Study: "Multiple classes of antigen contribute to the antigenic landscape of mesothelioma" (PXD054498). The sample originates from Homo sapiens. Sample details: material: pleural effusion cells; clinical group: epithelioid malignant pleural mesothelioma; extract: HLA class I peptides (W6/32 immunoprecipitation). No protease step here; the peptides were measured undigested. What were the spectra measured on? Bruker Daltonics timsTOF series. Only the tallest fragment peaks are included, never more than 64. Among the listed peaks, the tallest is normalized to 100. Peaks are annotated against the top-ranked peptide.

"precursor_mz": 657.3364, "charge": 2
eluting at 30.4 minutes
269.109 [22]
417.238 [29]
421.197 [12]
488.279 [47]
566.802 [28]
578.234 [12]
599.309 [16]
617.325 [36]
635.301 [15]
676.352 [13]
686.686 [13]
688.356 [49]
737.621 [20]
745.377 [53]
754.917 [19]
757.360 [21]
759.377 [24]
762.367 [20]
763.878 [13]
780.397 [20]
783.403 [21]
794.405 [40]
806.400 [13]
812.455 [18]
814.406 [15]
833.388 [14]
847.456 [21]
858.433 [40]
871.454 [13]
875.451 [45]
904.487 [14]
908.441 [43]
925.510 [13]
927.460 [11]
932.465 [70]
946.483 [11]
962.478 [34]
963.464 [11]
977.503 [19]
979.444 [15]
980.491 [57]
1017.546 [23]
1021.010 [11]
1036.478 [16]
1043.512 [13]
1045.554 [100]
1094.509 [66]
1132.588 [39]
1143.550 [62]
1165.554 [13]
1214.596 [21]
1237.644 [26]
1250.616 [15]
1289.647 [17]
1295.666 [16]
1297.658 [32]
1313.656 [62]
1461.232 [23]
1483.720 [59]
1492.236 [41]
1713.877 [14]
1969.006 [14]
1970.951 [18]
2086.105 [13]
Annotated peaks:
y(2) +SY	269.109
y(7)	794.405
y(8) +W	980.491
y(9) +Y	1143.550
y(10) +A	1214.596
b(5)	676.352
b(7) +QA	875.451
b(8) +G	932.465
b(9) +L	1045.554
b(10) +S	1132.588
b(10)(2+)	566.802
y(4)-H2O	421.197
y(8)-H2O	962.478
y(8)-NH3	963.464
b(7)-NH3	858.433
a(7)	847.456
a(8)	904.487
a(9)	1017.546
precursor	1313.656
Rank 1: VAYWRQAGLSY
Conf.: 0.99
Elemental formula: C62H88N16O16 | Calculated monoisotopic mass: 1312.6564 Da | Neutral mass: 1312.658 Da | Order taken from the database: Q6-A7